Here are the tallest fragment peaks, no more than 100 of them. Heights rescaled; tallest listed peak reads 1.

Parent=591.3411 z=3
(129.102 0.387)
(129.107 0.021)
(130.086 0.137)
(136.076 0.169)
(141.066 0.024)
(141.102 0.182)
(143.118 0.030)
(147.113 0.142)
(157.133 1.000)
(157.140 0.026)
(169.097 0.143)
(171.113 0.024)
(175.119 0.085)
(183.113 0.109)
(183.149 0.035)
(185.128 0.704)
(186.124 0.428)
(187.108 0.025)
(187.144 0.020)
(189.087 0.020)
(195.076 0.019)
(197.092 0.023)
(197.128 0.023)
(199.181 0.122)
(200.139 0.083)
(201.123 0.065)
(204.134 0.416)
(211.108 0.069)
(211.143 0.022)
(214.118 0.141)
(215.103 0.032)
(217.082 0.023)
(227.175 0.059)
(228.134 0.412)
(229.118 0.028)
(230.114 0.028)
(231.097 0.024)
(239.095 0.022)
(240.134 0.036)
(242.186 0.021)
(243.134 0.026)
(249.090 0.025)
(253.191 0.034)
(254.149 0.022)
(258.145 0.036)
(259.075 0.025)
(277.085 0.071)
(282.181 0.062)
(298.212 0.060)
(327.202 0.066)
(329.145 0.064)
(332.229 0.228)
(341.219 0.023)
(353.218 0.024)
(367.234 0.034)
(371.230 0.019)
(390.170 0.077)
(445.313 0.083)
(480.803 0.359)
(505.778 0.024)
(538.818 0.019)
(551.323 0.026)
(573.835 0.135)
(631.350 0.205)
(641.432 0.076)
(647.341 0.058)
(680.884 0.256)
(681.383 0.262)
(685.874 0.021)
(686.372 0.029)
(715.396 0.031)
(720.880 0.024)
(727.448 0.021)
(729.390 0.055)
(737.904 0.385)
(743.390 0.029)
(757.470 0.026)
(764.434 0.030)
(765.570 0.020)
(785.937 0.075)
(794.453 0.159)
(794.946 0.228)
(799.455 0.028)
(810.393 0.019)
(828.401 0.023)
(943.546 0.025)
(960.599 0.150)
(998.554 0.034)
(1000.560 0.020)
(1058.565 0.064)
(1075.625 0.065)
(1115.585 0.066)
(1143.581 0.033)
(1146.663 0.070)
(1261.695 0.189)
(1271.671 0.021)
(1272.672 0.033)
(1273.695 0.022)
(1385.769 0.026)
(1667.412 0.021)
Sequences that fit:
  ALLNVDADYRPVLK(cam)K (prob. 0.70)
  ALLNVDADYRPVLKK(cam) (prob. 0.05)
Neutral mass: 1771.001 Da
What each peak is (top candidate): a2 = 157.133 | b2 = 185.128 | internal NV-CO = 186.124 | internal LN = 228.134 | y1-H2O = 129.102 | y12²⁺ = 737.904 | y7²⁺ = 480.803 | y11²⁺+i = 681.383 | y11²⁺ = 680.884 | y2 = 332.229 | y10²⁺ = 631.350 | y10 = 1261.695 | imm(Y) = 136.076 | y13²⁺ = 794.453 | y7 = 960.599 | y1 = 147.113 | internal NV = 214.118 | y1-NH3 = 130.086 | y9²⁺ = 573.835 | internal LL-CO = 199.181 | internal LN-CO = 200.139 | y3 = 445.313 | y5 = 641.432 | y13-NH3²⁺ = 785.937 | y9 = 1146.663 | internal LNV = 327.202 | y8 = 1075.625 | internal NVD = 329.145 | b3 = 298.212 | internal LL = 227.175 | y12-NH3²⁺ = 729.390 | internal VD = 215.103 | internal VD-CO = 187.108 | internal PV = 197.128 | internal LLN = 341.219

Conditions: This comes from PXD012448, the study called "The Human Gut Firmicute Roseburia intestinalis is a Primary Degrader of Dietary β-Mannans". Organism of origin: Roseburia intestinalis L1-82. Proteins were subjected to digestion with trypsin. Setup: Q Exactive, HCD.